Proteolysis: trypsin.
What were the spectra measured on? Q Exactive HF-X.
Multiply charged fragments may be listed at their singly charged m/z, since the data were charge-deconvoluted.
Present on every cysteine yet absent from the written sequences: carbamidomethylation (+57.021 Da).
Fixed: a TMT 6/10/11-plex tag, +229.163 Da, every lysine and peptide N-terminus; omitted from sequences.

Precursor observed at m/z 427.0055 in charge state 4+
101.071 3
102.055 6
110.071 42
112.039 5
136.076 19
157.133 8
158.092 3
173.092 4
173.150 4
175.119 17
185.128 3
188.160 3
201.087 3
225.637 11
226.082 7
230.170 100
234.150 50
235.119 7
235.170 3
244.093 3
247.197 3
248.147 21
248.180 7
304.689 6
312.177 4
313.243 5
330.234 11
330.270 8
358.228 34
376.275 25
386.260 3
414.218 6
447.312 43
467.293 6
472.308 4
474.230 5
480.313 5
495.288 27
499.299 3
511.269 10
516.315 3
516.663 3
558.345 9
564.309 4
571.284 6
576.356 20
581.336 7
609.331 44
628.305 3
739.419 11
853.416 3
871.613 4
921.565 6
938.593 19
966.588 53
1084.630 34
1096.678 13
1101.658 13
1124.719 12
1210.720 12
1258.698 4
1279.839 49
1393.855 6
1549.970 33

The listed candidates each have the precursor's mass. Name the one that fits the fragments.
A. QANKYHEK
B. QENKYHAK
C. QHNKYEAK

The answer is C.

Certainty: 99%
Peak labels: 230.170 -> cleaved tag | 966.588 -> b(4) | 609.331 -> b(3) | 447.312 -> y(2) | 110.071 -> Imm-H | 358.228 -> b(1) | 495.288 -> b(2) | 376.275 -> y(1) | 248.147 -> b(2)++ | 576.356 -> y(3) | 136.076 -> Imm-Y | 938.593 -> a(4) | 1096.678 -> y(5) | 1210.720 -> y(6) | 739.419 -> y(4) | 330.234 -> a(1) | 558.345 -> y(3)-H2O | 581.336 -> a(3) | 467.293 -> a(2) | 102.055 -> Imm-E | 472.308 -> internal NK | 1258.698 -> b(6) | 173.092 -> internal EA-CO | 101.071 -> Imm-Q | 201.087 -> internal EA